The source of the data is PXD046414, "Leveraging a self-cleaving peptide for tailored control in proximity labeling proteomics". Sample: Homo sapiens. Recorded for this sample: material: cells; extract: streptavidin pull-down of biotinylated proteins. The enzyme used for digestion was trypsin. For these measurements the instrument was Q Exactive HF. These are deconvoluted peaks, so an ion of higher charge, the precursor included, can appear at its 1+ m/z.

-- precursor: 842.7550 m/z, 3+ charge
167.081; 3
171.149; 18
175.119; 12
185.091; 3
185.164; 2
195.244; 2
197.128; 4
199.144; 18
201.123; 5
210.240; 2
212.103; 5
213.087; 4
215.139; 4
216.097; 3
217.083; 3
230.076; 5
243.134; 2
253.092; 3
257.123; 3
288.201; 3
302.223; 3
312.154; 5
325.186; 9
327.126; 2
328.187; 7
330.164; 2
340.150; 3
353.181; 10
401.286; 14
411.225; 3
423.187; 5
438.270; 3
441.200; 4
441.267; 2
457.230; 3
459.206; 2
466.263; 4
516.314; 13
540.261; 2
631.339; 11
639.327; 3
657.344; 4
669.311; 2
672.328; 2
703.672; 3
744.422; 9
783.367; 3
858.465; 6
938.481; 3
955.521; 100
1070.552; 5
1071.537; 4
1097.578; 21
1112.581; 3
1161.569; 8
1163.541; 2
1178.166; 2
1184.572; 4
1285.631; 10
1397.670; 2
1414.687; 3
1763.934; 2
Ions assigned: 175.12 (y1), 288.20 (y2), 401.29 (y3), 516.31 (y4), 631.34 (y5), 744.42 (y6), 858.47 (y7), 955.52 (y8), 1070.55 (y9), 1184.57 (y10), 1285.63 (y11), 1414.69 (y12), 199.14 (b2), 328.19 (b3), 441.27 (b4), 657.34 (b6), 1112.58 (b10), 938.48 (y8-NH3), 1397.67 (y12-NH3), 639.33 (b6-H2O), 171.15 (a2), 185.09 (DP-CO internal), 197.13 (TL-H2O internal), 212.10 (PN internal), 213.09 (DP internal), 215.14 (TL internal), 216.10 (TN internal), 217.08 (DT internal), 230.08 (DN internal), 243.13 (EL internal), 312.15 (LDT-H2O internal), 325.19 (PNL internal), 327.13 (NDP internal), 330.16 (LDT internal), 457.23 (VELD internal), 459.21 (ELDT internal)
Proposed peptide: VVELDTLDNLETNDPNLDDLLR
Estimated probability: 99%
Theoretical neutral mass: 2525.2497 Da
Bonds covered: 16 of 21
From protein: Histone-lysine N-methyltransferase 2C (KMT2C, Q8NEZ4)
Position in protein: 2729-2750
Residues the ladder does not order: D5-T6, L7-L10